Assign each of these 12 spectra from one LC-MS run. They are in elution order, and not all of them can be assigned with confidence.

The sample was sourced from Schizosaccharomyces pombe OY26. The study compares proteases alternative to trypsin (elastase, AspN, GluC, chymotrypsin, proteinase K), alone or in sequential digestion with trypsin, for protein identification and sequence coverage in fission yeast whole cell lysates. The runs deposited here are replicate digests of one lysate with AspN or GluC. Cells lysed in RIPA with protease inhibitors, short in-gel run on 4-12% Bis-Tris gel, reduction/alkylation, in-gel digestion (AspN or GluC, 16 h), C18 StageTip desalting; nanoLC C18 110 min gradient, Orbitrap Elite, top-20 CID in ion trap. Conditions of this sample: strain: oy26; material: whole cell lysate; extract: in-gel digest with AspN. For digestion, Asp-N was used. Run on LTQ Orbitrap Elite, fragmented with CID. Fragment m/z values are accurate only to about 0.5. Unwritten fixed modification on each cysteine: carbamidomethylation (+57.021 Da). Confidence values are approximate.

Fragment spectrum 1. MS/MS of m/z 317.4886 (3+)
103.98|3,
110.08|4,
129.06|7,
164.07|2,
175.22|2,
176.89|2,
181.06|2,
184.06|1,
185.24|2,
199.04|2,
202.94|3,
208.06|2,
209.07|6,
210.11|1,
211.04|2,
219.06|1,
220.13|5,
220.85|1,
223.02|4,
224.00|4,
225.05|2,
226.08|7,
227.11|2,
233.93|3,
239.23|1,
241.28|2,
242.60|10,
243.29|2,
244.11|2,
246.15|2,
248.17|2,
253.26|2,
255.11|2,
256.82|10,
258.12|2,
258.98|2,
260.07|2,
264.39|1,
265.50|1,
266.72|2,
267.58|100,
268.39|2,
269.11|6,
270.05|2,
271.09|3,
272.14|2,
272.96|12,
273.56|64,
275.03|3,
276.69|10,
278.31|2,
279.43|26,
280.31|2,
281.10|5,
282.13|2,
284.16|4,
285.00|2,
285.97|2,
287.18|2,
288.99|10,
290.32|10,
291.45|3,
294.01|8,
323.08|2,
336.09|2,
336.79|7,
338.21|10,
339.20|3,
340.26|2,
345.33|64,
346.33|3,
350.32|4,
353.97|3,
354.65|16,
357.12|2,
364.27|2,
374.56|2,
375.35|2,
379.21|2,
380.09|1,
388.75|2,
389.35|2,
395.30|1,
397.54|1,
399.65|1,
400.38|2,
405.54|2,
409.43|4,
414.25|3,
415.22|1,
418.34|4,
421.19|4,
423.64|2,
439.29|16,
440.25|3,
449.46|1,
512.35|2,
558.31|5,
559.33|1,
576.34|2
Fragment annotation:
- 345.33: y5-H2O++
- 279.43: y6+++
- 354.65: y5++
- 439.29: y3+
- 288.99: y4++
- 256.82: b4++
- 338.21: y2+
- 110.08: imm(H)
- 440.25: y3+ M+1
- 103.98: imm(M)
- 512.35: b4+
Interpretation: DKMHTYR, probability 99%
Precursor mass error: -0.0 ppm
Explained intensity: 28%
Bond coverage: 5 of 6
Measured neutral mass: 949.444 Da

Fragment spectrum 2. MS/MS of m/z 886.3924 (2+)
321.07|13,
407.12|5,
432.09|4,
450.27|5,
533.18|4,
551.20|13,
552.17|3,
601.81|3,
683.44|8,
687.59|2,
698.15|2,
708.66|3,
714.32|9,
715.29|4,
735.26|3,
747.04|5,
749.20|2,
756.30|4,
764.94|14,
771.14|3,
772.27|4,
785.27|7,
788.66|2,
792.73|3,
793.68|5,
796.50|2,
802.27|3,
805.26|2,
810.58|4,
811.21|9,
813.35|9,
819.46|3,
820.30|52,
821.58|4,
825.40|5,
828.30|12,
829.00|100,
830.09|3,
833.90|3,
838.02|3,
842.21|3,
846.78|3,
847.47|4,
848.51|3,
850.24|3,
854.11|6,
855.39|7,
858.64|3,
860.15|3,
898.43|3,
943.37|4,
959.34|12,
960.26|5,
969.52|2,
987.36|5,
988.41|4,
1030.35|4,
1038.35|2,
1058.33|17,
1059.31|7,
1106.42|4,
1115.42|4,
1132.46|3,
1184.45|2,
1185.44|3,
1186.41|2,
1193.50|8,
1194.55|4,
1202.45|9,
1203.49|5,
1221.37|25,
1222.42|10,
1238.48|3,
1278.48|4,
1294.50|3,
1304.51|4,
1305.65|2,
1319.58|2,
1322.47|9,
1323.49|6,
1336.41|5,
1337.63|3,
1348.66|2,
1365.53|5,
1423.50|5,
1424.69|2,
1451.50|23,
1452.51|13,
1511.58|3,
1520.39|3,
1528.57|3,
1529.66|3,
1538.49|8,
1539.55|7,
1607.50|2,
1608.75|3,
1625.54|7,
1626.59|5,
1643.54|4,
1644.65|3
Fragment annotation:
- 829.00: y14++
- 820.30: y14-H2O++
- 1221.37: b10+
- 1451.50: b12+
- 1058.33: b9+
- 764.94: y13++
- 321.07: y3+
- 1452.51: b12+ M+1
- 551.20: y5+
- 959.34: y9+
- 1222.42: b10+ M+1
- 1322.47: b11+
- 714.32: y6+
- 813.35: b6+
- 1202.45: y11+
- 1538.49: b13+
- 1539.55: b13+ M+1
- 1059.31: b9+ M+1
- 1625.54: b14+
- 1323.49: b11+ M+1
- 987.36: b8+
- 1626.59: b14+ M+1
- 450.27: y4+
- 1365.53: y12+
- 1423.50: a12+
- 407.12: b3+
- 960.26: y9+ M+1
- 1115.42: y10+
- 1030.35: a9+
- 715.29: y6+ M+1
- 533.18: y5-H2O+
- 432.09: y4-H2O+
- 1304.51: b11-H2O+
- 988.41: b8+ M+1
- 1511.58: y13-NH3+
- 1185.44: y11-NH3+
- 1528.57: y13+
- 1529.66: y13+ M+1
- 1294.50: a11+
- 1305.65: b11-H2O+ M+1
- 1186.41: y11-NH3+ M+1
- 1184.45: y11-H2O+
- 1607.50: b14-H2O+
Interpretation: DQYYSRSSAYTESSK, probability 99%
Precursor mass error: +0.3 ppm
Explained intensity: 67%
Bond coverage: 13 of 14
Measured neutral mass: 1770.770 Da

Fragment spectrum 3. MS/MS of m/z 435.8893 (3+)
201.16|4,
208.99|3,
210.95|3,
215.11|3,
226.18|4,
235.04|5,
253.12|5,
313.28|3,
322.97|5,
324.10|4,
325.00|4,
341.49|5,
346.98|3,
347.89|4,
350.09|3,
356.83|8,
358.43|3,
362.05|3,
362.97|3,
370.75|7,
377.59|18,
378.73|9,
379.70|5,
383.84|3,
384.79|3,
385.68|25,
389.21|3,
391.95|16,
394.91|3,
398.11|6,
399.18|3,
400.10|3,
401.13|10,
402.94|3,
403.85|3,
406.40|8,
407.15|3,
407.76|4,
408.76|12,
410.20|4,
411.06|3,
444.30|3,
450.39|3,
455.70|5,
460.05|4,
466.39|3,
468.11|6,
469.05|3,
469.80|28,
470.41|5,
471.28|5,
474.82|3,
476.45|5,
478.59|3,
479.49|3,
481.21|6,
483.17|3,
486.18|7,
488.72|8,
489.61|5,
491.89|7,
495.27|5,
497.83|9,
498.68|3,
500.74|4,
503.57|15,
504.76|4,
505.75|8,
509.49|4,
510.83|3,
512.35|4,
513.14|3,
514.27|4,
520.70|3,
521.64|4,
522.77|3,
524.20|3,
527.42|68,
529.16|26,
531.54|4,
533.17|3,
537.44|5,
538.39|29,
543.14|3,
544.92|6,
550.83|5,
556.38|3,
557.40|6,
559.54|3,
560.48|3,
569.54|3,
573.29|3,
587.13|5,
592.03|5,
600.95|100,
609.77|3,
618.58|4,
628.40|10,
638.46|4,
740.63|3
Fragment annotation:
- 600.95: b11++
- 527.42: b10++ or b4+
- 469.80: b9++
- 391.95: b7++
- 401.13: b11+++
- 253.12: y2+
- 215.11: b2+
- 524.20: y5+
Interpretation: DVRRSAPGVDFS, probability 80%
Measured neutral mass: 1304.646 Da

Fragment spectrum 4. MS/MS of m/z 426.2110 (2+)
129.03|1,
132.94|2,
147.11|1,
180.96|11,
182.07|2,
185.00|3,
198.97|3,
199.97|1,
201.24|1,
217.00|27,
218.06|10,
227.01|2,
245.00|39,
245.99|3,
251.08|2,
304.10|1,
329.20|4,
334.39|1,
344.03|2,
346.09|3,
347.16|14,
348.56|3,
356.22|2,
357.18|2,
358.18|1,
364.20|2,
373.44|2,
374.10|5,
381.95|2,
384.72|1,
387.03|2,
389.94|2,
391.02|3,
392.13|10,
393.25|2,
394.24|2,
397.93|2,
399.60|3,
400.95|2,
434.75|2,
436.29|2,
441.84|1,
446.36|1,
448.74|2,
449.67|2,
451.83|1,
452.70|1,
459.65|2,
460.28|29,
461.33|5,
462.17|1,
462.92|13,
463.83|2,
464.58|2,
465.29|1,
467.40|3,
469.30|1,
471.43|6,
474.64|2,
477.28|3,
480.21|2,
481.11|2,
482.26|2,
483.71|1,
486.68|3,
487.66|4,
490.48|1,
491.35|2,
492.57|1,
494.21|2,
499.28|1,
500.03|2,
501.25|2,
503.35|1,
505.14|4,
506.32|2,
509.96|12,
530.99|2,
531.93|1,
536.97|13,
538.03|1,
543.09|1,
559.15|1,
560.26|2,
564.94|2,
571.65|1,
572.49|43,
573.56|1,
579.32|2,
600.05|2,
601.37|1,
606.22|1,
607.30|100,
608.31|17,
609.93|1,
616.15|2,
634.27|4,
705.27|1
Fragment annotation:
- 607.30: y5+
- 245.00: b2+
- 460.28: y4+
- 217.00: a2+
- 608.31: y5+ M+1
- 347.16: y3+
- 392.13: b3+
- 374.10: b3-H2O+
- 461.33: y4+ M+1
- 329.20: y3-H2O+
- 634.27: b5+
- 505.14: b4+
- 393.25: b3+ M+1
Interpretation: DEFLEAK, probability 85%
Precursor mass error: +0.2 ppm
Explained intensity: 51%
Bond coverage: 4 of 6
Measured neutral mass: 850.407 Da

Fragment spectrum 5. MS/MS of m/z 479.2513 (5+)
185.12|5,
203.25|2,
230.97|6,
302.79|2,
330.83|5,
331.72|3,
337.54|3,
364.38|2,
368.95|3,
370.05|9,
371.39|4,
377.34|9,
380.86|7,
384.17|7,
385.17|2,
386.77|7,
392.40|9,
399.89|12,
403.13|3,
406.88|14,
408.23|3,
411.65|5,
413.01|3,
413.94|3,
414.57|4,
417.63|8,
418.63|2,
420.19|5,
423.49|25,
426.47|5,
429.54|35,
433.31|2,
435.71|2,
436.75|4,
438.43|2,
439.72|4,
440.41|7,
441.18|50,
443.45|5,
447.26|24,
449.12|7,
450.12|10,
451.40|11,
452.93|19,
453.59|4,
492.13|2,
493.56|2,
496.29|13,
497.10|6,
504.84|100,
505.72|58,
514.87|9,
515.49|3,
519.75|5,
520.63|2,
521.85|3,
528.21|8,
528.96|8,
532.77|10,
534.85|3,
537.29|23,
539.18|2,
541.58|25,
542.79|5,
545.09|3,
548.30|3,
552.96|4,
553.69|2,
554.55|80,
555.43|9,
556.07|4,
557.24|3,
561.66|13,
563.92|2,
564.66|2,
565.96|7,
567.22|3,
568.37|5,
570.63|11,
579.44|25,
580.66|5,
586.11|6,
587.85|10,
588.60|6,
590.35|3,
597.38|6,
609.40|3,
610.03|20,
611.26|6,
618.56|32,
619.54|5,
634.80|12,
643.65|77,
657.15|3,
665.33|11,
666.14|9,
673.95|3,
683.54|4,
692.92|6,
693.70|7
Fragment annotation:
- 504.84: y7++ or b13+++
- 554.55: y8++ or y13-H2O+++
- 643.65: b11++
- 441.18: b4-NH3+ or y6++
- 429.54: b11+++
- 618.56: y9++
- 579.44: b10++
- 514.87: b9++
- 230.97: b2+
Interpretation: DDARKKWGAEQVQIWRRSY, probability 99%
Precursor mass error: +0.2 ppm
Explained intensity: 39%
Bond coverage: 4 of 18
Measured neutral mass: 2391.220 Da

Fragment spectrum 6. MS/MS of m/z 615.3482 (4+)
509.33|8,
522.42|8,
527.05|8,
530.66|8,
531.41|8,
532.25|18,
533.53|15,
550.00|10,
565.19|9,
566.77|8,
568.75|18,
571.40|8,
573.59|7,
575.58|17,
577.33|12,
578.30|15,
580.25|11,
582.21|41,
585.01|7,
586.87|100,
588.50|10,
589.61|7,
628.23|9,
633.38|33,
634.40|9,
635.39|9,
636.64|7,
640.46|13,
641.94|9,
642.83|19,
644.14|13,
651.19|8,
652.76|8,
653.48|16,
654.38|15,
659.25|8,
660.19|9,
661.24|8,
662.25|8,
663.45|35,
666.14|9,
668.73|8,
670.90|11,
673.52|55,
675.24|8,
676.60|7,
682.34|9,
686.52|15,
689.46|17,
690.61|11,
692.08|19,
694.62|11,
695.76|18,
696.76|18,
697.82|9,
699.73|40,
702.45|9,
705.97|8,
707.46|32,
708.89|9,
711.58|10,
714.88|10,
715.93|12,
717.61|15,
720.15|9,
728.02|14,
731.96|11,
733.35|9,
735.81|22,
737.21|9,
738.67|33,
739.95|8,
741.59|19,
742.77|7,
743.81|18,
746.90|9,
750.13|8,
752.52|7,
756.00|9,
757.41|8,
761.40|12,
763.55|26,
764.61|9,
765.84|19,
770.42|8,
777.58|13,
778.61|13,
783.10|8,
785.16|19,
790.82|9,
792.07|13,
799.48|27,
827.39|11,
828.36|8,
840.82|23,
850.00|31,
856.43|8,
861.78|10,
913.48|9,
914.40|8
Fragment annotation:
- 699.73: b13++
- 633.38: y7+
- 532.25: y6+
- 761.40: y8+
- 634.40: y7+ M+1
Interpretation: DGKIRSTIARGIEQATKTASGLGK, probability 98%
Precursor mass error: -1.1 ppm
Explained intensity: 8%
Bond coverage: 4 of 23
Measured neutral mass: 2457.364 Da

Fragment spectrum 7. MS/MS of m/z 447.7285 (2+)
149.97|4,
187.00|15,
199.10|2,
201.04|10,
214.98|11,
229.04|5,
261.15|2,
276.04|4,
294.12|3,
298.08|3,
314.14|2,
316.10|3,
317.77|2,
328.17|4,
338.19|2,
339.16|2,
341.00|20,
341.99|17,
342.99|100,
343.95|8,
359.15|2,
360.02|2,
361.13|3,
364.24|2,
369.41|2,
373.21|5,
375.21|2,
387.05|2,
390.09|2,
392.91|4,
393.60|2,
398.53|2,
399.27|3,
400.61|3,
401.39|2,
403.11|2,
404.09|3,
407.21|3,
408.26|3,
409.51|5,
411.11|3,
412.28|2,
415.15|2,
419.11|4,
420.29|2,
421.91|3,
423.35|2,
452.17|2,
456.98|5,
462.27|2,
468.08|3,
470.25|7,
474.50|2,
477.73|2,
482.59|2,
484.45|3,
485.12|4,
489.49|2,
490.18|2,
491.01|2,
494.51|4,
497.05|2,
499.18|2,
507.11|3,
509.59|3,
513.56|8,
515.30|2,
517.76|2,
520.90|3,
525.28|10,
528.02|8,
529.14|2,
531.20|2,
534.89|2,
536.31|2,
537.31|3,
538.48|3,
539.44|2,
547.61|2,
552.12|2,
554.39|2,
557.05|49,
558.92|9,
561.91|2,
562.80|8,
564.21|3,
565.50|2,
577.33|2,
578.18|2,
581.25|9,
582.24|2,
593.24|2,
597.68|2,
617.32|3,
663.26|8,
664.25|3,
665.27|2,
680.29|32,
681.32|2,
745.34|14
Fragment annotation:
- 680.29: y5+
- 341.00: y5++
- 187.00: a2+
- 745.34: b6+
- 214.98: b2+
- 581.25: y4+
- 663.26: y5-NH3+
- 470.25: b4+
- 149.97: y1+
- 564.21: y4-NH3+
- 617.32: b5+
- 664.25: y5-NH3+ M+1
- 314.14: b3+
- 681.32: y5+ M+1
- 582.24: y4+ M+1
Interpretation: DVVRFQM, probability 95%
Precursor mass error: -0.5 ppm
Explained intensity: 25%
Bond coverage: 5 of 6
Measured neutral mass: 893.442 Da

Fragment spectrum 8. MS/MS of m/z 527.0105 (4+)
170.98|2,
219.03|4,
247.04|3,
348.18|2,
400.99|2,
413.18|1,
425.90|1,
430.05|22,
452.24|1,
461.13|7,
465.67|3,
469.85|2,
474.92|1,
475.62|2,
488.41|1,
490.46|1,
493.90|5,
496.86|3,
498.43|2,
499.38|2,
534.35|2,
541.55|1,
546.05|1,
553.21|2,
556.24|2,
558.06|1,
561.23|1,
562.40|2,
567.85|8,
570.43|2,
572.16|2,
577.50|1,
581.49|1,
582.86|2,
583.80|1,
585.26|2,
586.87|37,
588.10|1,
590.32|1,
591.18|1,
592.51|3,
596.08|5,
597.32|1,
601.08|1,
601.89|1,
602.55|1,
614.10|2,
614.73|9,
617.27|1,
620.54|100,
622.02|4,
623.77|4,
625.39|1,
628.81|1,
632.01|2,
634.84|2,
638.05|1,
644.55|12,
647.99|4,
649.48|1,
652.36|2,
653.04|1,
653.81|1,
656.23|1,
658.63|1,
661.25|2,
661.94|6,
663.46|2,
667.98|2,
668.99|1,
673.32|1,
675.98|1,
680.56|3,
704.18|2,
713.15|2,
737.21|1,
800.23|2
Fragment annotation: no assignments
Interpretation: no confident match
Measured neutral mass: 2104.013 Da

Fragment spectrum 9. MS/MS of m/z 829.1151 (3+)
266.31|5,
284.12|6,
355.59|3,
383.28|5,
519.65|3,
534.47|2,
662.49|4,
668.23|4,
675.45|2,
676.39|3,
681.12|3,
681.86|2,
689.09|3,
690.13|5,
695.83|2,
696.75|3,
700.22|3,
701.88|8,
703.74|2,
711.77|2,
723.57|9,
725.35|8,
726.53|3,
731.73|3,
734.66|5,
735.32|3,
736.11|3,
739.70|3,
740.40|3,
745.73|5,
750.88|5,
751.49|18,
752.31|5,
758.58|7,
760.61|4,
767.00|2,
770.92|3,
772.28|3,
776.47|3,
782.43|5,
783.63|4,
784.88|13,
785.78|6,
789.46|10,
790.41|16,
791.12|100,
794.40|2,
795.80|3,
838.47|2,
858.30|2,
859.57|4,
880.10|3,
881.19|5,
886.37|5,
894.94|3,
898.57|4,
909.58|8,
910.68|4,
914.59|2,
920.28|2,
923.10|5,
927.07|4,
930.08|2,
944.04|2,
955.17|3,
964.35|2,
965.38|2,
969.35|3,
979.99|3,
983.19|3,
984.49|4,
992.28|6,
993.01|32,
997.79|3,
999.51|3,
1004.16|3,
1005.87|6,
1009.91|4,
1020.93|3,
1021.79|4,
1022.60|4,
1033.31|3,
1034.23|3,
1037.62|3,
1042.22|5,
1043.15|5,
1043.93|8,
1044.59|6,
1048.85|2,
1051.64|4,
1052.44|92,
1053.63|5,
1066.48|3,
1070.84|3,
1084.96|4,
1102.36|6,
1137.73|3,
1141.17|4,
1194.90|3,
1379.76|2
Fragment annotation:
- 791.12: y21+++
- 1052.44: y18++
- 784.88: y21-H2O+++
- 725.35: y6+
- 909.58: y8+
- 284.12: b3+
- 383.28: b4+
- 910.68: y8+ M+1
- 726.53: y6+ M+1
- 1037.62: y9+
- 838.47: y7+
Interpretation: DPAVPIKDRDEIVKALKENSFT, probability 99%
Precursor mass error: +0.4 ppm
Explained intensity: 38%
Bond coverage: 7 of 21
Measured neutral mass: 2484.323 Da

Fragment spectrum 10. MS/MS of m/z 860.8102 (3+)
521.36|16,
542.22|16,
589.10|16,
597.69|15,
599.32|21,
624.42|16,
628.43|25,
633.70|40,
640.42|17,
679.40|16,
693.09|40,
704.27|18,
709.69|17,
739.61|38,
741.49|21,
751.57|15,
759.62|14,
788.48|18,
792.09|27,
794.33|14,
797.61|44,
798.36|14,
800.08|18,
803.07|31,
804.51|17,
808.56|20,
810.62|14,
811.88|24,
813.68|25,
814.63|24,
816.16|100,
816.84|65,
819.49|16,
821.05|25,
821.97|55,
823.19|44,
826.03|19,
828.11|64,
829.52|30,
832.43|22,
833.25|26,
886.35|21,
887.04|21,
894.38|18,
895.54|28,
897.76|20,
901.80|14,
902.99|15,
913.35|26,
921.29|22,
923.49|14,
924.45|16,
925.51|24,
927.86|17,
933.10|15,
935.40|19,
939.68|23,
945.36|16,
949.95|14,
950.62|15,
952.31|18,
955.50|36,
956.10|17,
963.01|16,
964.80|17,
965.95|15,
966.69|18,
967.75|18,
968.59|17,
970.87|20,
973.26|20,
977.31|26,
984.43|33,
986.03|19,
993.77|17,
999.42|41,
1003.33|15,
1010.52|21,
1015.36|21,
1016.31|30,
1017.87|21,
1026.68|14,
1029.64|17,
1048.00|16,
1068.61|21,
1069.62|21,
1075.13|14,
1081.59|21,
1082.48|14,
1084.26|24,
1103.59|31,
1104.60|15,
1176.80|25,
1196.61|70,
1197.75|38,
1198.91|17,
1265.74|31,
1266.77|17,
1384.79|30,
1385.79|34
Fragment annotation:
- 1196.61: b10+
- 797.61: b22+++
- 693.09: y14++
- 739.61: b13++
- 1197.75: b10+ M+1
- 955.50: b8+
- 1103.59: y11+
- 1384.79: y14+
- 977.31: y19++
- 813.68: y16++
- 1068.61: b9+
- 741.49: y7+ or b6+
- 640.42: y6+
- 1104.60: y11+ M+1
- 1075.13: b20++
Interpretation: DRKIDIDVLQPLASFGATAHKIAT, probability 90%
Precursor mass error: +0.6 ppm
Explained intensity: 19%
Bond coverage: 8 of 23
Measured neutral mass: 2579.409 Da

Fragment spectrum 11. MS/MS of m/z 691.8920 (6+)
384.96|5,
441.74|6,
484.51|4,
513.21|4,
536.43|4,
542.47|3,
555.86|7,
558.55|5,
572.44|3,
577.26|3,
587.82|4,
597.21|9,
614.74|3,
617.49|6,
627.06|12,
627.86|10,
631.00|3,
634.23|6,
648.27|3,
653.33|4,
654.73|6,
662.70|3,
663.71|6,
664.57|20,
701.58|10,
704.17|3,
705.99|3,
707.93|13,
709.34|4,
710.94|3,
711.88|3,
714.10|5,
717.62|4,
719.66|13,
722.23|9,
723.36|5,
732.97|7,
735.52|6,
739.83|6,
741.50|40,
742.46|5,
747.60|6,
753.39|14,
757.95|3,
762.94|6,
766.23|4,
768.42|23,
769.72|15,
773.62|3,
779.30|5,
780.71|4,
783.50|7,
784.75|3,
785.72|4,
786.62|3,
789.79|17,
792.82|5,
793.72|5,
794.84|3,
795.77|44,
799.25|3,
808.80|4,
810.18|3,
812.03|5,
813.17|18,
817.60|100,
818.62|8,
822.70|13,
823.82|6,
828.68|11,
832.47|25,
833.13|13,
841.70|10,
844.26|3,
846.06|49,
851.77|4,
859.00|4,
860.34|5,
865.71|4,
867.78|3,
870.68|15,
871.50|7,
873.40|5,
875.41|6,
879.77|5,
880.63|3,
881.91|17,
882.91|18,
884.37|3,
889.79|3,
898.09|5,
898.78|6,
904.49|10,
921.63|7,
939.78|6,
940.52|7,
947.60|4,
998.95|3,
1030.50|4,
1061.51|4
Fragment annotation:
- 795.77: y20+++
- 741.50: y19+++
- 832.47: b16++
- 768.42: b7+
- 881.91: b17++
- 719.66: b14++ or b20+++
- 828.68: y21+++
Interpretation: DRLVGQVLGSKGNLPEVYTELEINYFLLRRLLGVKSG, probability 90%
Precursor mass error: +2.0 ppm
Explained intensity: 20%
Bond coverage: 4 of 36
Measured neutral mass: 4145.308 Da

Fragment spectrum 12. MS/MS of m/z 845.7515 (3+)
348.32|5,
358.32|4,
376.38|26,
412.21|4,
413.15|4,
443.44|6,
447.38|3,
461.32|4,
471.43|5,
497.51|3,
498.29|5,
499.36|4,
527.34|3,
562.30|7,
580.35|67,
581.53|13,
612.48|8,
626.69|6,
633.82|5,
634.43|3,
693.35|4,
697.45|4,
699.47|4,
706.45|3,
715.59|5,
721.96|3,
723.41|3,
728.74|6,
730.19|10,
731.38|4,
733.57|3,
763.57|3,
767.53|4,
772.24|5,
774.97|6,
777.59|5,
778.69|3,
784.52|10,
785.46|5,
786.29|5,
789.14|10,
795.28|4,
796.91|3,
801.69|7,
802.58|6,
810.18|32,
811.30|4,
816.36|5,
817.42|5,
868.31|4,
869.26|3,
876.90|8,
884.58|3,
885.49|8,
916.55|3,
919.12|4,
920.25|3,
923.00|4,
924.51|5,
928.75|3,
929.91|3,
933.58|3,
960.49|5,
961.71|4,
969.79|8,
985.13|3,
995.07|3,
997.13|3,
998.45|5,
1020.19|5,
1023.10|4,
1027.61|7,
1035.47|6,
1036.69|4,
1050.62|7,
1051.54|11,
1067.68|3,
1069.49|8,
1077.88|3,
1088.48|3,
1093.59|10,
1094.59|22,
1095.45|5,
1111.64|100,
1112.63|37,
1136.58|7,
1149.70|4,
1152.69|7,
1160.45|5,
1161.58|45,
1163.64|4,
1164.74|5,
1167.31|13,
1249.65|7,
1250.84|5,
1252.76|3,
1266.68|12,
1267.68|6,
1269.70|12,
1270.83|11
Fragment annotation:
- 1269.70: y12+
- 1266.68: b12+
- 1270.83: y12+ M+1
- 784.52: y8+
- 885.49: y9+
- 1267.68: b12+ M+1
- 785.46: y8+ M+1
- 723.41: b7+
Interpretation: DYSVSGNPLSFVPTWTPVIEAANA, probability 90%
Precursor mass error: -0.1 ppm
Explained intensity: 8%
Bond coverage: 4 of 23
Measured neutral mass: 2534.233 Da